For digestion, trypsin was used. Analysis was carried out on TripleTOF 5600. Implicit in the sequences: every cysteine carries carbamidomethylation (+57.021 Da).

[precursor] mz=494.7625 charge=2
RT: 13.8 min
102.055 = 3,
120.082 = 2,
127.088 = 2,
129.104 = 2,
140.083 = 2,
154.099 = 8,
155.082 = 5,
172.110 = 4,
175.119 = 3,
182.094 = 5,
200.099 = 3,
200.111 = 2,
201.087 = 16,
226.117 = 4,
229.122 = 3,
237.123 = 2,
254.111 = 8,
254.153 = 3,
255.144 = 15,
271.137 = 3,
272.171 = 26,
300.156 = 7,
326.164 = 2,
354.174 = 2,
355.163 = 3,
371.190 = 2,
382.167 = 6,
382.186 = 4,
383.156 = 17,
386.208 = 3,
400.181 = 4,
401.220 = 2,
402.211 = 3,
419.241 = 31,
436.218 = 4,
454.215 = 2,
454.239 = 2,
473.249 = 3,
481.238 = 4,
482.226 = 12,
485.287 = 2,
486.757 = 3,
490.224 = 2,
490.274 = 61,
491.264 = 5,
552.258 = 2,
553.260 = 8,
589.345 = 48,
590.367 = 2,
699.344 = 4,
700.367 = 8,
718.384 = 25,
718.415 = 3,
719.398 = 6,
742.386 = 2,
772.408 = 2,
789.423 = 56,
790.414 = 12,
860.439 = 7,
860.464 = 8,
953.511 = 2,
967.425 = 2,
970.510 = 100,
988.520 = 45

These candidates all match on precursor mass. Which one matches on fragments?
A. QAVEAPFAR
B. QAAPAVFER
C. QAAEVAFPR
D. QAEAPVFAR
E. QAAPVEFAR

Final answer: C, QAAEVAFPR.

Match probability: 99%
Peaks accounted for:
y1 175.119
y2 272.171
y3 419.241
y4 490.274
y5 589.345
y6 718.384
y7 789.423
y8 860.464
b2 200.099
b3 271.137
b4 400.181
y2-NH3 255.144
y3-NH3 402.211
y4-NH3 473.249
y6-H2O 700.367
y7-NH3 772.408
y7-H2O(2+) 386.208
b2-H2O 182.094
b3-NH3 254.111
b4-H2O 382.167
b4-NH3 383.156
b5-H2O 481.238
b5-NH3 482.226
b6-NH3 553.260
b7-H2O 699.344
a2 172.110
precursor 988.520
internal-AE 201.087
internal-AEV 300.156
internal-AAEV 371.190
imm E 102.055
imm F 120.082